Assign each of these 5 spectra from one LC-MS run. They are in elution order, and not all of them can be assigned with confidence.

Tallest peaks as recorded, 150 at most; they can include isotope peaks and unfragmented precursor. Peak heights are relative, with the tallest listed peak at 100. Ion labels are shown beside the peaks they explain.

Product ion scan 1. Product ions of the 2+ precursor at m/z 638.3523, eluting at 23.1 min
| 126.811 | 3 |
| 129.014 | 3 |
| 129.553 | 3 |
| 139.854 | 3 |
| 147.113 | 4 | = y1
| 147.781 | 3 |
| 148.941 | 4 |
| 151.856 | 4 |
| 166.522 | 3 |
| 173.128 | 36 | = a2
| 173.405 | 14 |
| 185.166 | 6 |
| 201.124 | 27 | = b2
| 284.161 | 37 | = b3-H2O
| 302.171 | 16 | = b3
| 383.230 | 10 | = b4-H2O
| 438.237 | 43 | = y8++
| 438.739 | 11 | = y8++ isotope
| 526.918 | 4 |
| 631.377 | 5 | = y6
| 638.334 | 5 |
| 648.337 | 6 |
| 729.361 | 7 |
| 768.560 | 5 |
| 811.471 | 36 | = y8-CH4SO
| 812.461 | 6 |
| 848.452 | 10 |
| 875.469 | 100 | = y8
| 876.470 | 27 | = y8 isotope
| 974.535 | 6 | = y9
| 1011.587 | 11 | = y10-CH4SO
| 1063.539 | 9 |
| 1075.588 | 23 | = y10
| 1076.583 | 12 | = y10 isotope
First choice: TVTVPM[+15.9949]QGTVVK
How sure: 85%
Runners-up: none of these, probability 15%

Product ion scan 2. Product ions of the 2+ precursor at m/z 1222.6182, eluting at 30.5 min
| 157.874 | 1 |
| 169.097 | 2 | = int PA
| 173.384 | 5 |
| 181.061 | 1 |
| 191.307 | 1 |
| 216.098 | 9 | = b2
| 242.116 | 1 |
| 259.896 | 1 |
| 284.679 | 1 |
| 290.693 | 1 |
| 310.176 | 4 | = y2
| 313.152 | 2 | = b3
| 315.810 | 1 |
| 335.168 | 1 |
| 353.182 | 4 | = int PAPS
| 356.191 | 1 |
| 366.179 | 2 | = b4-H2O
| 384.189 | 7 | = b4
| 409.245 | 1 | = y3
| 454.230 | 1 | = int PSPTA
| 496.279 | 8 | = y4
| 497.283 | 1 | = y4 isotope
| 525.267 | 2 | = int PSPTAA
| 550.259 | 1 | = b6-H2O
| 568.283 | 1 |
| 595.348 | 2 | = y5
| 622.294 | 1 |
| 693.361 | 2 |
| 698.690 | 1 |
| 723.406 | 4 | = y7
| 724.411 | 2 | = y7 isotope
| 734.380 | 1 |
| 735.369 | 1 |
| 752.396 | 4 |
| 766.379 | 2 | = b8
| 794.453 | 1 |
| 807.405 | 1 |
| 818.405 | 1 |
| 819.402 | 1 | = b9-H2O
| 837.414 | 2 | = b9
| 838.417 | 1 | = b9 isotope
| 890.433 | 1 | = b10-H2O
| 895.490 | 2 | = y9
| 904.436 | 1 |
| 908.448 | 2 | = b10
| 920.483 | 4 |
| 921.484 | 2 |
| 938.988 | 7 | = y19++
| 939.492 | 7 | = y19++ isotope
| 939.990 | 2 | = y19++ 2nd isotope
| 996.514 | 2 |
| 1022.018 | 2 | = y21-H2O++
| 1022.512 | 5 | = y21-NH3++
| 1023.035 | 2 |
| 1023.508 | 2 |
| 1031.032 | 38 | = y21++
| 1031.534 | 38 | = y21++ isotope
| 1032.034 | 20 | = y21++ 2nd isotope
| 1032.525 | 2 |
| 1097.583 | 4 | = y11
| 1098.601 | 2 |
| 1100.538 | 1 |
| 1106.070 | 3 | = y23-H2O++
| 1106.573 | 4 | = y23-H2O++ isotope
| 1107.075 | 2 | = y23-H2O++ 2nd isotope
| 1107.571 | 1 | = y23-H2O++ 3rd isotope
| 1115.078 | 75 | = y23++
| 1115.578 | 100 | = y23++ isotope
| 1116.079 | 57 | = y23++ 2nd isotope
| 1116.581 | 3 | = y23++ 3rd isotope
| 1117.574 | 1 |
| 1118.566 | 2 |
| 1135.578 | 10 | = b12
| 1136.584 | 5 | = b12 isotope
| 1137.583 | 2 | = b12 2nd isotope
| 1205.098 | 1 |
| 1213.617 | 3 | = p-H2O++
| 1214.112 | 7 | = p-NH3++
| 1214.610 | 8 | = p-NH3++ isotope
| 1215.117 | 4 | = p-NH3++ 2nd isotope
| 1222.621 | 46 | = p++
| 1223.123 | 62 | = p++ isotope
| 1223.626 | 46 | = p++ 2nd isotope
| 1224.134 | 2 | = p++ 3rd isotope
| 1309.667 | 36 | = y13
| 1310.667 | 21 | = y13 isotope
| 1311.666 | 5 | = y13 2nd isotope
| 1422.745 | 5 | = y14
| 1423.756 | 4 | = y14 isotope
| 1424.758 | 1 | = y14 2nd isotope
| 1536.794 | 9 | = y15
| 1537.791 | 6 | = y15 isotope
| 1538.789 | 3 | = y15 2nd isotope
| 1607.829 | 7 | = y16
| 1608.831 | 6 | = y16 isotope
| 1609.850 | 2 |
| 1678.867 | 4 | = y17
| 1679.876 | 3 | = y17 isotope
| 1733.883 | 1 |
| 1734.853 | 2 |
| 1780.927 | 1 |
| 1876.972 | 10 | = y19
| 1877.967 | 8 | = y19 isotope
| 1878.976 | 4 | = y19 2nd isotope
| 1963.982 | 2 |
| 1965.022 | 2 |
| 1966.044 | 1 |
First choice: SQPAPSPTAANLPDTTTAGAVSVYK
How sure: 99%
Runners-up: none in contention

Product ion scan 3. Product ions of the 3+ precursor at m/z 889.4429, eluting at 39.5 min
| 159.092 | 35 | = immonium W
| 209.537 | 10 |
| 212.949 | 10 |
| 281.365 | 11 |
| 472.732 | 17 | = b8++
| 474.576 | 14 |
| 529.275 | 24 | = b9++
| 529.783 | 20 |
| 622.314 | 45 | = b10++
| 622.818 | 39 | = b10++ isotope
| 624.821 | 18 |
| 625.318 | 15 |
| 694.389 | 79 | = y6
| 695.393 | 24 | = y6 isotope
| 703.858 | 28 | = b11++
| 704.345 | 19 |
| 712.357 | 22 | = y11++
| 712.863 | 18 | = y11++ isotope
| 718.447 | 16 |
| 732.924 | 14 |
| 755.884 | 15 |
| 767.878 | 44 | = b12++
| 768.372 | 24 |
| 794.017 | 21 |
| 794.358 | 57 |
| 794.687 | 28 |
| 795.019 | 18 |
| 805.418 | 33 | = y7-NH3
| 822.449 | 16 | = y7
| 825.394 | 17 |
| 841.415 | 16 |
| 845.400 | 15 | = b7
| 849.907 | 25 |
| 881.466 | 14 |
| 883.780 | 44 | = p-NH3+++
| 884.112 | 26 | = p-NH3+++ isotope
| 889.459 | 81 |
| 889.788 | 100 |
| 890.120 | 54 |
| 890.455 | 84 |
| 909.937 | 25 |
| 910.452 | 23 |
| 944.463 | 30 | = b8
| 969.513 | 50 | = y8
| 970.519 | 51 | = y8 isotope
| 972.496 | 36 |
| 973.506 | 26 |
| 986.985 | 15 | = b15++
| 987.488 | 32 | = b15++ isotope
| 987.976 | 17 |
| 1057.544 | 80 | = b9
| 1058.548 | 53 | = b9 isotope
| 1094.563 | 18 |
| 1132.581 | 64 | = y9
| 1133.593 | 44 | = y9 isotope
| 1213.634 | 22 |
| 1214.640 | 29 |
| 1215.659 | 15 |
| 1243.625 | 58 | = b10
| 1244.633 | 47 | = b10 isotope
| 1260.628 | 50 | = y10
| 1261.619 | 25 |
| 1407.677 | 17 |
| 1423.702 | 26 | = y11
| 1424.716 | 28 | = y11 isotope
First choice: EVNHHLDVLWYQYFQPAHLEK
How sure: 90%
Runners-up: none in contention

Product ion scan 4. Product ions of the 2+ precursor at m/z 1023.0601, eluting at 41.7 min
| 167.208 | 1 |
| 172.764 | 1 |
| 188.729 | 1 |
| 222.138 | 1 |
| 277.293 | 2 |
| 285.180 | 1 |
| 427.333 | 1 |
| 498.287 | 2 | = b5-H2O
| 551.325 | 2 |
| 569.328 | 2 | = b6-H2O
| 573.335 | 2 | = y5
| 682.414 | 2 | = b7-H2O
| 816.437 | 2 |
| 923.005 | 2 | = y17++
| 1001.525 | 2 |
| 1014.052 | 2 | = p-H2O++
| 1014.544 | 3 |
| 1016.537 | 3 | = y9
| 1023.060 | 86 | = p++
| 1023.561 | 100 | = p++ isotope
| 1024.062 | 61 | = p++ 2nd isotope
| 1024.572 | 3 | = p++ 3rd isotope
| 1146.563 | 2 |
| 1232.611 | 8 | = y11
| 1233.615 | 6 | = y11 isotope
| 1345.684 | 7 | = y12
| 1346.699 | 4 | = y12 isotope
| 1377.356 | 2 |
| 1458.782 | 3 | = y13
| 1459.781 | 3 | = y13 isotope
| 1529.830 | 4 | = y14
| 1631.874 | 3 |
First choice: SLTLTALLSEAEKDEIVGR
How sure: 90%
Runners-up: none in contention

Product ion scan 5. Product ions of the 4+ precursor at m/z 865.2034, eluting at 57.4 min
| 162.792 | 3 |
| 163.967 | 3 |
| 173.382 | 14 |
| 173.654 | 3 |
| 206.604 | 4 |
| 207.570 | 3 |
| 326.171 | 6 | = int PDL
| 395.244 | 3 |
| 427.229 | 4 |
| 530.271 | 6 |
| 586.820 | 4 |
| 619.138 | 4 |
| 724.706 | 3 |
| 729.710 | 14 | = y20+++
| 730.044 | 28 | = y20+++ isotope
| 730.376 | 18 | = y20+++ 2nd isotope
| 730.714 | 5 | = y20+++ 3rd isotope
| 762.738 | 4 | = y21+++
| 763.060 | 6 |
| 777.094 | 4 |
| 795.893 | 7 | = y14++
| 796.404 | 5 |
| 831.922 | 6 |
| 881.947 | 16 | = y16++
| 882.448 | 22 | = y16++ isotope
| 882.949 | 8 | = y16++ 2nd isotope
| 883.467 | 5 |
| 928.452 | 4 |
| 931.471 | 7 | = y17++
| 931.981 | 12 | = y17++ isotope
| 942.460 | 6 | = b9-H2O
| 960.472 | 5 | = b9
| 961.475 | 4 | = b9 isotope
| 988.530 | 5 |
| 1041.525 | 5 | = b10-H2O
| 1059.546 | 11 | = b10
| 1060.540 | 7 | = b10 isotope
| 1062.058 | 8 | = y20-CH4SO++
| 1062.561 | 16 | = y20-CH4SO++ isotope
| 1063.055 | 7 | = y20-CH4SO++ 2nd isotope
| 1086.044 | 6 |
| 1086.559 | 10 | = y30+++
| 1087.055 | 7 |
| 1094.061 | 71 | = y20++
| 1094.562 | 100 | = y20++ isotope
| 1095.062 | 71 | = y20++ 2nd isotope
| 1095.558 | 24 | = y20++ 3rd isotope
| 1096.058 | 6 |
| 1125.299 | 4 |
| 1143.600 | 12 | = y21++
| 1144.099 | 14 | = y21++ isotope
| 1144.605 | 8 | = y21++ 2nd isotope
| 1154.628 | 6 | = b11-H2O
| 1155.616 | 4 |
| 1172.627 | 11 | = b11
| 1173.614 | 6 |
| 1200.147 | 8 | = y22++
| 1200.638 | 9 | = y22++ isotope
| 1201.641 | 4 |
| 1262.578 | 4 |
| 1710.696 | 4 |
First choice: LSIADEVTMVIVPDLVTAATRPDGTIDLAM[+15.9949]WK
How sure: 80%
Runners-up: LSIADEVTMVIVPDLVTAATRPDGTIDLAMW[+15.9949]K, probability 10%

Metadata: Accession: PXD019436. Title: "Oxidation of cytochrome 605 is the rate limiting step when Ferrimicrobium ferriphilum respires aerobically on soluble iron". Material from Ferrimicrobium acidiphilum DSM 19497 was analysed. The sample: strain: DSM 19497; material: cells. Digestion: trypsin. The peptide ions were fragmented by HCD; the mass spectrometer was Orbitrap Fusion.